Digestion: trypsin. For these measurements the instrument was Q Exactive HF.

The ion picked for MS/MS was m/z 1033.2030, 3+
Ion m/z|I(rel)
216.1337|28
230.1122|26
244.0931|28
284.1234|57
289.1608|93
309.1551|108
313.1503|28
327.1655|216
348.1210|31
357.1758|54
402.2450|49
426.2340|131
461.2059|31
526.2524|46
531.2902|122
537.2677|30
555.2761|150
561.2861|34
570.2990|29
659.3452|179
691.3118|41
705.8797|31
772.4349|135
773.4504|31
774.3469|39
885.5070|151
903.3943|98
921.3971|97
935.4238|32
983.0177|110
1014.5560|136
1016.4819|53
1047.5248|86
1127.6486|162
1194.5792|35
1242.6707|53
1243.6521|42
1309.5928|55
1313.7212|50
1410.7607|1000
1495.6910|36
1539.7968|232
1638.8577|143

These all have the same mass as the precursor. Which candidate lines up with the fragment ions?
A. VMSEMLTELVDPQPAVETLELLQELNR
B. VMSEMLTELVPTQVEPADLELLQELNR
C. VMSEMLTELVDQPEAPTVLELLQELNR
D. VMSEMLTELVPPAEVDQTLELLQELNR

Candidate B.

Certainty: 0.99
Explained peaks: internal TQ (230.1122); internal PAD (284.1234); y2 (289.1608); internal PTQ-H2O (309.1551); internal PTQ (327.1655); internal MSE (348.1210); internal QVE (357.1758); y3 (402.2450); internal VPTQ (426.2340); internal SEML (461.2059); internal PADLE (526.2524); y4 (531.2902); internal PTQVE (555.2761); y5 (659.3452); b6 (691.3118); y12++ (705.8797); y6 (772.4349); b7-H2O (774.3469); y7 (885.5070); b8-H2O (903.3943); b8 (921.3971); y17++ (983.0177); y8 (1014.5560); b9-H2O (1016.4819); y9 (1127.6486); y10 (1242.6707); y11 (1313.7212); y12 (1410.7607); y13 (1539.7968); y14 (1638.8577)